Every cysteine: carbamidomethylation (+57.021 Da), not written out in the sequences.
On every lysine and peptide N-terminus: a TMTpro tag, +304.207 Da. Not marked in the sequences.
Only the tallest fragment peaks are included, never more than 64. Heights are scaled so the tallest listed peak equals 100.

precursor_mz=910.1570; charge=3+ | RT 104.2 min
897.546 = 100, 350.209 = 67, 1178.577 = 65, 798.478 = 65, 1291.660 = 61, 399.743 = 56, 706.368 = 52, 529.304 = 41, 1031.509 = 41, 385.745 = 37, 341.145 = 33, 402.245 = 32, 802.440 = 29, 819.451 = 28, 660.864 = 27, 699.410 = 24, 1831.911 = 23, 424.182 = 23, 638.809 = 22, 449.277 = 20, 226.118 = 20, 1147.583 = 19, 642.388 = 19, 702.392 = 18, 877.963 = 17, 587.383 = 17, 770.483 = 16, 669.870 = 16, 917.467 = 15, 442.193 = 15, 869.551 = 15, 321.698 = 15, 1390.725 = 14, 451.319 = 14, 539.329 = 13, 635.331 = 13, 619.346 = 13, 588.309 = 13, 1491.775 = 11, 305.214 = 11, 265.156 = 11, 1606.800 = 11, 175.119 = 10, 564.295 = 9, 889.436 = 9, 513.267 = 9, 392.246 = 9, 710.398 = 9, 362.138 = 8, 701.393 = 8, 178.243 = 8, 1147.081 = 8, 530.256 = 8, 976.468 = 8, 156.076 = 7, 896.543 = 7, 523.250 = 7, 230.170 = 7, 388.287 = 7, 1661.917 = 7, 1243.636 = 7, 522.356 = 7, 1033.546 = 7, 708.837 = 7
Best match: SHIGVVPQDTVLFNDTIADNIR [0.99]
Modifications: only the fixed ones; Precursor error: -0.9 ppm; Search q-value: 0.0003; From protein: ATP-binding cassette sub-family B member 6 (ABCB6, Q9NP58); Species: Homo sapiens; Order not shown by the fragments: P7-Q8, A18-D19, N20-I21
Assignments: b6 (897.546) | b4(2+) (350.209) | y10 (1178.577) | b5 (798.478) | y11 (1291.660) | b5(2+) (399.743) | b2 (529.304) | y9 (1031.509) | int. PQD (341.145) | y3 (402.245) | y7 (802.440) | b10-H2O(2+) (660.864) | b4 (699.410) | y16 (1831.911) | b6(2+) (449.277) | int. PQ (226.118) | b3 (642.388) | a5 (770.483) | b10(2+) (669.870) | y8 (917.467) | int. PQDT (442.193) | a6 (869.551) | b3(2+) (321.698) | y12 (1390.725) | b9(2+) (619.346) | y5 (588.309) | y13 (1491.775) | whole tag (305.214) | b2(2+) (265.156) | y14 (1606.800) | y1 (175.119) | b1 (392.246) | b11-H2O(2+) (710.398) | y6 (701.393)
Probable co-eluting peptide: SGDAAIVDM(ox)VPGKPM(ox)CVESFSDYPPLGR (4+), giving y5 (539.329) | b3 (564.295) | b4 (635.331) | y6 (702.392) | b5 (706.368) | b6 (819.451) | b8 (1033.546)

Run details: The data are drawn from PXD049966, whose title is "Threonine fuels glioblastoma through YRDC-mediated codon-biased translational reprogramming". In terms of species, the sample is from Homo sapiens. Conditions of this sample: strain: GSC456; material: glioblastoma stem cells; health: glioblastoma; fraction: 04. The digestion used trypsin. Acquisition: HCD on Orbitrap Fusion Lumos.